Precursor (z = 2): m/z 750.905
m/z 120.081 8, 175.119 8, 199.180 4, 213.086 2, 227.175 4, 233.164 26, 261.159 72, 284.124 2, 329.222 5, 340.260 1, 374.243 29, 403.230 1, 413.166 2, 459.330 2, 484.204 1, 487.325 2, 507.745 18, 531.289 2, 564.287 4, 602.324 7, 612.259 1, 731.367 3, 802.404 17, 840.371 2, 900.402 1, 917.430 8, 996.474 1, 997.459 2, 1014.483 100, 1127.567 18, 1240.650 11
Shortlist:
* FLILPDAEAQLDR [very strong]
Measured neutral mass: 1499.795 Da
Peaks accounted for:
m/z 120.081 8 Imm-F, 175.119 8 y1, 199.180 4 internal LI-CO, 213.086 2 internal PD, 227.175 4 internal LI, 233.164 26 a2, 261.159 72 b2, 284.124 2 internal PDA, 329.222 5 ?, 340.260 1 internal LIL, 374.243 29 b3, 403.230 1 y3, 413.166 2 internal PDAE, 459.330 2 a4, 484.204 1 internal PDAEA, 487.325 2 b4, 507.745 18 y9++, 531.289 2 y4, 564.287 4 y10++, 602.324 7 y5, 612.259 1 internal PDAEAQ, 731.367 3 y6, 802.404 17 y7, 840.371 2 ?, 900.402 1 y8-NH3, 917.430 8 y8, 996.474 1 y9-H2O, 997.459 2 y9-NH3, 1014.483 100 y9, 1127.567 18 y10, 1240.650 11 y11

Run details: Sample details: run type: standard. Fragmentation was done with HCD. The sample consists of synthetic peptides.